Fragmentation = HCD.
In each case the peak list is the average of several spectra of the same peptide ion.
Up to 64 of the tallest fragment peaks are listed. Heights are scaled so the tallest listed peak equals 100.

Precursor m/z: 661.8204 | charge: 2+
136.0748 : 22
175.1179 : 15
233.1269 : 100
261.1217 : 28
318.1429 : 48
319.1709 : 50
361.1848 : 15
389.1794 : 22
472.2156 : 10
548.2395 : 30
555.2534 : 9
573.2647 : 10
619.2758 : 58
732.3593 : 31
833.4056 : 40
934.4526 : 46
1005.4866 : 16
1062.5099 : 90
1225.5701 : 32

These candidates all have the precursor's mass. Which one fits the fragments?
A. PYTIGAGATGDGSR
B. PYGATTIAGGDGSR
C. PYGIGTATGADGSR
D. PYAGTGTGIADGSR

(B)
Matches among the b and y ions: 5 for A, 13 for B, 7 for C and 8 for D.

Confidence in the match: very strong, 99%
Fragment matches: y1 = 175.1179 | y3 = 319.1709 | y6 = 548.2395 | y7 = 619.2758 | y8 = 732.3593 | y9 = 833.4056 | y10 = 934.4526 | y11 = 1005.4866 | y12 = 1062.5099 | y13 = 1225.5701 | b2 = 261.1217 | b3 = 318.1429 | b4 = 389.1794 | b5-H2O = 472.2156 | b6-H2O = 573.2647 | a2 = 233.1269 | a4 = 361.1848 | imm(Y) = 136.0748